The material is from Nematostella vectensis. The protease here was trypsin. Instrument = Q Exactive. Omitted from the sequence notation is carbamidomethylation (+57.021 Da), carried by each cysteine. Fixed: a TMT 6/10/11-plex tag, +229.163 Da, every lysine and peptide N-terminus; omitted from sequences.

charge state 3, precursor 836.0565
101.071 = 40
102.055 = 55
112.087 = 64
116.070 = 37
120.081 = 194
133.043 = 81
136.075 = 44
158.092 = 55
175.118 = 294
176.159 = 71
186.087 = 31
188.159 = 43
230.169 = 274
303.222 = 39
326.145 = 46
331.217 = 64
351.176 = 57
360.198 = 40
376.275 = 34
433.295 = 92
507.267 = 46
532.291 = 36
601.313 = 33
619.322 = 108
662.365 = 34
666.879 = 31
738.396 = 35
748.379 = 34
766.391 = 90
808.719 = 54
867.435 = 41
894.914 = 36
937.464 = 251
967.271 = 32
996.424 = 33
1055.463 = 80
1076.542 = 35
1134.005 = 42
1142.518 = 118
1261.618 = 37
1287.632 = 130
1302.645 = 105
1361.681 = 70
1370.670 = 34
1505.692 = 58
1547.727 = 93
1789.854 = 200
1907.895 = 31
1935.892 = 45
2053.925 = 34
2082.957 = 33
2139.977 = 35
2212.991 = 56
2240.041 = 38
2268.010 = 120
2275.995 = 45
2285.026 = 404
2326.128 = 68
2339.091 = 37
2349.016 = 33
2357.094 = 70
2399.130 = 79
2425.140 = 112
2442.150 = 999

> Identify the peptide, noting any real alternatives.
TGGSSFECM(+15.99)PNRPWFFGQR
Conf.: high

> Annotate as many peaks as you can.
[(175.118, "y1"), (230.169, "cleaved tag"), (937.464, "y7"), (120.081, "imm F"), (1287.632, "y10-NH3"), (619.322, "b5"), (1547.727, "y12-CH4SO"), (766.391, "b6"), (133.043, "imm C(cam)"), (1055.463, "b8"), (112.087, "imm R-NH3"), (331.217, "b1"), (1505.692, "b12-CH4SO"), (102.055, "imm E"), (158.092, "y1-NH3"), (507.267, "y4"), (1935.892, "b15-CH4SO"), (360.198, "y3"), (101.071, "imm Q"), (303.222, "a1"), (532.291, "b4"), (2139.977, "b17-CH4SO"), (738.396, "a6"), (1076.542, "y8-NH3"), (748.379, "b6-H2O"), (2082.957, "b16-CH4SO"), (601.313, "b5-H2O")]

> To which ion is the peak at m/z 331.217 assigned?
The signal at m/z 331.217 is annotated b1: the first residue (T), charge 1+.

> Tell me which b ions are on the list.
b1, b4, b5, b6 and b8.

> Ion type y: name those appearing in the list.
y1, y3, y4 and y7.

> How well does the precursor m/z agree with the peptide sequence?
Using the theoretical m/z of 836.0580, one obtains an error of -1.8 ppm.